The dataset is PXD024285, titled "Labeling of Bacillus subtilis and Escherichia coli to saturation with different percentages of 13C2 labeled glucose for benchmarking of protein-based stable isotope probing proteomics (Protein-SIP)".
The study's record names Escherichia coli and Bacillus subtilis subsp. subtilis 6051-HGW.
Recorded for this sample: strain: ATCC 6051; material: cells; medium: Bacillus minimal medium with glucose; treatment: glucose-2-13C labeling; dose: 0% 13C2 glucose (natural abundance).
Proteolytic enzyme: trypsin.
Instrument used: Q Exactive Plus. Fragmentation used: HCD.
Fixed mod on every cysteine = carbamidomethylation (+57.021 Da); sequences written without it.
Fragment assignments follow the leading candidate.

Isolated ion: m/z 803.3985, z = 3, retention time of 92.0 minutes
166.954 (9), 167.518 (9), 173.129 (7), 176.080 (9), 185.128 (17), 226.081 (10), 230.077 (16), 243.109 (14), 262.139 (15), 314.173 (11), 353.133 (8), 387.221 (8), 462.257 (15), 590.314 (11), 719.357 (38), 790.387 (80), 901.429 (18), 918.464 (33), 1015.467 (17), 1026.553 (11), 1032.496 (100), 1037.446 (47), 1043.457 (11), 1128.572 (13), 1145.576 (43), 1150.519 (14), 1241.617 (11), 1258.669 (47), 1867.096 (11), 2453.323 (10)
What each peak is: 262.139 y2, 462.257 y4, 590.314 y5, 719.357 y6, 790.387 y7, 918.464 y8, 1032.496 y9, 1145.576 y10, 1258.669 y11, 185.128 b2, 314.173 b3, 1037.446 b9, 1150.519 b10, 901.429 y8-NH3, 1015.467 y9-NH3, 1128.572 y10-NH3, 1241.617 y11-NH3, 230.077 ND internal, 243.109 NQ internal
Top candidate: IAETTYENDILINQAEQSLDK (firm)
PTMs: none; Molecular formula: C103H166N26O40; Theoretical neutral mass: 2407.1755 Da; Precursor mass error: -0.7 ppm; Backbone bonds with an ion: 12 of 20; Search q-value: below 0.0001; Taxon: Bacillus subtilis; Order taken from the database: I1-A2, T4-D9, S18-L19, D20-K21